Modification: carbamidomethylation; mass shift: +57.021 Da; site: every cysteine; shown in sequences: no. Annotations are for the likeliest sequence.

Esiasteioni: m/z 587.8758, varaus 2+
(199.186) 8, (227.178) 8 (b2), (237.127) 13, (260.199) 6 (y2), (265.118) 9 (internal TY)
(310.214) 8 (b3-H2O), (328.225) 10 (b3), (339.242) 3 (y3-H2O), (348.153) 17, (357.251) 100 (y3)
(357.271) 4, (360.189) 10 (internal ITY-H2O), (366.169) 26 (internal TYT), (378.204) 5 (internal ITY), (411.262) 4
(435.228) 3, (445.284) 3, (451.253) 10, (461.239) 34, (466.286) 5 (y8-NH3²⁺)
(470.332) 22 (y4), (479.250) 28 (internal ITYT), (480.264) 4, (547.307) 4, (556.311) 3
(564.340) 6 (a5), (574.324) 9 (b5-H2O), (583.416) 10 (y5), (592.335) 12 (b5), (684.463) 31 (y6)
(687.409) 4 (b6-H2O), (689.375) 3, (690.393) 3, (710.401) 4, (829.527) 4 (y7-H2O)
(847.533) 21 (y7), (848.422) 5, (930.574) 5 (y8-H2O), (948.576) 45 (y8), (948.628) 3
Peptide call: LITYTIIPLK
P(correct): 99%
Elemental formula: C58H99N11O14; Calculated monoisotopic mass: 1173.7373 Da; Mass error: -0.2 ppm; Intensity explained: 76%; Bonds covered: 7 of 9; Observed mass: 1173.737 Da

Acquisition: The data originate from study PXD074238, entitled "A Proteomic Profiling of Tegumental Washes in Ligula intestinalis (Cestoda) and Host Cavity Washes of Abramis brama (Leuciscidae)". Conditions of this sample: extract: PBS wash with protease inhibitors. Enzyme used for proteolysis: trypsin. The mass spectrometer was timsTOF Pro.